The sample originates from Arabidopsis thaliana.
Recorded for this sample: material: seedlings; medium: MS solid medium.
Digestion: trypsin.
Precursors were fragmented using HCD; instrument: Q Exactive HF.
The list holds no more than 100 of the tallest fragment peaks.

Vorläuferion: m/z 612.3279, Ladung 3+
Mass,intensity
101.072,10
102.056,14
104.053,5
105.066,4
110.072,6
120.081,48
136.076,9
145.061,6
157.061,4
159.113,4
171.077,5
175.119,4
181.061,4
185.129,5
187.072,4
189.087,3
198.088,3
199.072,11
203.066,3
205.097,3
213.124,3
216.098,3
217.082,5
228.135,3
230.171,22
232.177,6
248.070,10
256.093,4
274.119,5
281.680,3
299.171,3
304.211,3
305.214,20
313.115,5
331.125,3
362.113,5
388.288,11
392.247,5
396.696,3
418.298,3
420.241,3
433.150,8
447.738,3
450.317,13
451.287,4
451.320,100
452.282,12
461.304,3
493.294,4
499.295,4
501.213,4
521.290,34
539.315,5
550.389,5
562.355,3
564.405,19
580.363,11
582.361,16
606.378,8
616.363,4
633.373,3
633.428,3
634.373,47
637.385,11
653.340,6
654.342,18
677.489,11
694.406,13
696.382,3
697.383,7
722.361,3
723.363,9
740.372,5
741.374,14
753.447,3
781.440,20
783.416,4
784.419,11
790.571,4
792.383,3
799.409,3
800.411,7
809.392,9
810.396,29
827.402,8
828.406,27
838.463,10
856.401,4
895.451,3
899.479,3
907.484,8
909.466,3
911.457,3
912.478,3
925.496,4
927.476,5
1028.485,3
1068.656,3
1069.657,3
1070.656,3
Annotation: 451.320 is y1 +K[TMTpro], 580.363 is y2 +E, 637.385 is y3 +G, 694.406 is y4 +G, 722.361 is y11(2+), 392.247 is b1 +[TMTpro]-S, 521.290 is b2 +E, 634.373 is b3 +I, 781.440 is b4 +F, 838.463 is b5 +G, 925.496 is b6 +S, 562.355 is y2-H2O, 281.680 is y2-H2O(2+), 616.363 is b3-H2O, 907.484 is b6-H2O, 493.294 is a2, 606.378 is a3, 753.447 is a4, 331.125 is ESGG internal, 102.056 is imm(E), 120.081 is imm(F), 305.214 is whole tag
Assignment: [TMTpro]-SEIFGSESGGEK[TMTpro] (prob. 0.99)
PTMs: a TMTpro tag on the N-terminus and a TMTpro tag on K12; Monoisotopic mass: 1833.9606 Da; Mass error: +0.7 ppm; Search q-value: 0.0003; Neutral mass: 1833.962 Da; Order not shown by the fragments: E7-S8